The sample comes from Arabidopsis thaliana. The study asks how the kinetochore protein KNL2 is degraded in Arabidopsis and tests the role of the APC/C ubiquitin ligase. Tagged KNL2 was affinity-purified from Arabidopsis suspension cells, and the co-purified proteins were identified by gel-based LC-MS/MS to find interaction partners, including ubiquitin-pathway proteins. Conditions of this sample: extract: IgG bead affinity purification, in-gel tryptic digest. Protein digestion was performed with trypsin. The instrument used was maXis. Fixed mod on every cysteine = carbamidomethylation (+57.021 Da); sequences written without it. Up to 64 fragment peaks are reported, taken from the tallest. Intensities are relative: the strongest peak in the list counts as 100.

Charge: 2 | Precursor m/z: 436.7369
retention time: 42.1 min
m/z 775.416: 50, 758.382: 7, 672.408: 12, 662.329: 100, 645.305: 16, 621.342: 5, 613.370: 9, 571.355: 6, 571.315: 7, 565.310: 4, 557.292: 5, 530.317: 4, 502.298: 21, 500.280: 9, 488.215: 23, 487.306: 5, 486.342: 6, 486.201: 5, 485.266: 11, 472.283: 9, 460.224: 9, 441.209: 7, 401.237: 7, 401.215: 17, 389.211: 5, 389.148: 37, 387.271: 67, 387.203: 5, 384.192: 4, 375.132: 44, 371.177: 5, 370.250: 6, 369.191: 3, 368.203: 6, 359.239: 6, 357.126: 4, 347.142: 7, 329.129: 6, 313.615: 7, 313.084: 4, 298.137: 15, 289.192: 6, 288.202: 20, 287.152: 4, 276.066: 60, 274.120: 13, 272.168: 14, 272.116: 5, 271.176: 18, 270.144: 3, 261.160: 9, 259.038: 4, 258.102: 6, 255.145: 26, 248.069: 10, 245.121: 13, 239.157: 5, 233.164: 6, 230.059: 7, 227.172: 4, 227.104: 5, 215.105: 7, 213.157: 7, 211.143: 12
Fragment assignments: b2 at 211.143; y2-NH3 at 271.176; y2 at 288.202; y3-NH3 at 370.250; b3 at 371.177; int. CDV at 375.132; y3 at 387.271; int. LCD at 389.148; y4-NH3 at 485.266; b4 at 486.201; int. LCDV at 488.215; y4 at 502.298; y5-NH3 at 645.305; y5 at 662.329; y6-NH3 at 758.382; y6 at 775.416
Candidate sequences: {"PLCDVLR": "98%"}
PTMs: only the fixed ones | Molecular formula: C37H65N11O11S | Theoretical neutral mass: 871.4586 Da | Intensity explained: 52% | Backbone bonds with an ion: 5 of 6 | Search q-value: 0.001 | Observed mass: 871.459 Da | Order not fixed by the main ion series: L6-R7